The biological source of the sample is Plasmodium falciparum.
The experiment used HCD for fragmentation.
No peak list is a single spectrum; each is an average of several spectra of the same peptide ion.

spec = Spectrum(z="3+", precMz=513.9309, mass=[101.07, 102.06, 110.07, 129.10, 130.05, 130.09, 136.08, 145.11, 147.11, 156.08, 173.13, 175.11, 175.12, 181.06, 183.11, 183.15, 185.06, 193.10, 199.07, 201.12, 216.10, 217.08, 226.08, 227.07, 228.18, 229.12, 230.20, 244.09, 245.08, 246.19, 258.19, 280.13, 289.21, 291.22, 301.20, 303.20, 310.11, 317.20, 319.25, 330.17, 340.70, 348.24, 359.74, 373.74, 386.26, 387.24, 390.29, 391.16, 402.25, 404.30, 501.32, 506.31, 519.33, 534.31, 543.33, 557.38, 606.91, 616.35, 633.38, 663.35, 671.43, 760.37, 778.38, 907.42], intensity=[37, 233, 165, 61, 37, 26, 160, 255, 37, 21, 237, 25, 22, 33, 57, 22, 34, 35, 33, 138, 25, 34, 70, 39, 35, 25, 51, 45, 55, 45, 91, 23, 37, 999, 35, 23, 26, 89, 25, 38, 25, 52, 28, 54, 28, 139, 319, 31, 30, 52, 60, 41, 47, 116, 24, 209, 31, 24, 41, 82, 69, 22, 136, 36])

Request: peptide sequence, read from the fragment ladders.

The precursor m/z of 513.9309 at charge 3+ translates to a neutral mass of 1538.771 Da.

Reading the y ions from the C-terminus, with water plus a proton (19.018) as the start:
y1 291.22: +272.20 = K(+144.10)
y2 390.29: +99.07 = V
y3 519.33: +129.04 = E
y4 633.38: +114.05 = N
Subtracting the last y ion from MH+: 906.40 = residues left unassigned

b series (read from the N-terminus; start 1.007, a proton):
b1 258.19: +257.18 = L/I with the terminal +144.10
b2 387.24: +129.05 = E
b3 534.31: +147.07 = F
b4 663.35: +129.04 = E
b5 778.38: +115.03 = D
b6 907.42: +129.04 = E

Answer: the peptide is (+144.10)-IEFEDENEVK(+144.10), with calculated mass 1538.771 Da. Telling L from I takes more than these masses.

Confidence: 0.99
Ions assigned:
m/z 102.06: immonium E
m/z 145.11: tag ion
m/z 201.12: int(EV-CO)
m/z 216.10: int(EN-CO)
m/z 217.08: int(ED-CO)
m/z 226.08: int(EN-H2O)
m/z 227.07: int(ED-H2O)
m/z 229.12: int(EV)
m/z 230.20: a1
m/z 244.09: int(EN)
m/z 245.08: int(ED)
m/z 258.19: b1
m/z 291.22: y1
m/z 387.24: b2
m/z 390.29: y2
m/z 501.32: y3-H2O
m/z 506.31: a3
m/z 519.33: y3
m/z 534.31: b3
m/z 616.35: y4-NH3
m/z 633.38: y4
m/z 663.35: b4
m/z 760.37: b5-H2O
m/z 778.38: b5
m/z 907.42: b6